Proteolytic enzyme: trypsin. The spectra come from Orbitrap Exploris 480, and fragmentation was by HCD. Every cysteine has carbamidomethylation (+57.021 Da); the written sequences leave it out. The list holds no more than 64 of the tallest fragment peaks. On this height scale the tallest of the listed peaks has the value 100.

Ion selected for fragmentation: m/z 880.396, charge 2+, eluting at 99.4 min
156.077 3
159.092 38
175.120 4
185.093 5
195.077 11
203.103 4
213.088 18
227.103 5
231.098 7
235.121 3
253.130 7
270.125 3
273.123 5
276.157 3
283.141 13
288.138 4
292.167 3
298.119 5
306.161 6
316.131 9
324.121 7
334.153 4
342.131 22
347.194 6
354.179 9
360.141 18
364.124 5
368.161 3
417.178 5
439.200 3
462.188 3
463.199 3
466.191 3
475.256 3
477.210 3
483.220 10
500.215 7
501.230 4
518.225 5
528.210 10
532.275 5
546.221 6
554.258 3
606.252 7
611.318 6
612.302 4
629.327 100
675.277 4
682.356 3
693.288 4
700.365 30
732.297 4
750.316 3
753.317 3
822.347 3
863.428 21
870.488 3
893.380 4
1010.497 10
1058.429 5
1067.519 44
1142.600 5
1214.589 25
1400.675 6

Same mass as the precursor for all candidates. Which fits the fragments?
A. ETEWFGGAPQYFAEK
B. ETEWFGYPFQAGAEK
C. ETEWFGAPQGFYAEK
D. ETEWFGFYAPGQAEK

Option: D; peptide: ETEWFGFYAPGQAEK.

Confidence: strong, 90%
Fragment annotation: 159.092 (W immonium); 203.103 (a2); 213.088 (b2-H2O); 231.098 (b2); 276.157 (y2); 283.141 (int PGQ); 288.138 (int EW-CO); 298.119 (int EW-H2O); 306.161 (int WF-CO); 316.131 (int EW); 334.153 (int WF); 342.131 (b3-H2O); 347.194 (y3); 354.179 (int APGQ); 360.141 (b3); 368.161 (int GFY); 417.178 (int TEW); 439.200 (int GFYA); 463.199 (int EWF); 475.256 (y4); 483.220 (int PGQAE); 518.225 (a4); 528.210 (b4-H2O); 532.275 (y5); 546.221 (b4); 611.318 (y6-H2O); 612.302 (y6-NH3); 629.327 (y6); 675.277 (b5-H2O); 682.356 (y7-H2O); 693.288 (b5); 700.365 (y7); 732.297 (b6-H2O); 750.316 (b6); 863.428 (y8); 1010.497 (y9); 1067.519 (y10); 1214.589 (y11); 1400.675 (y12)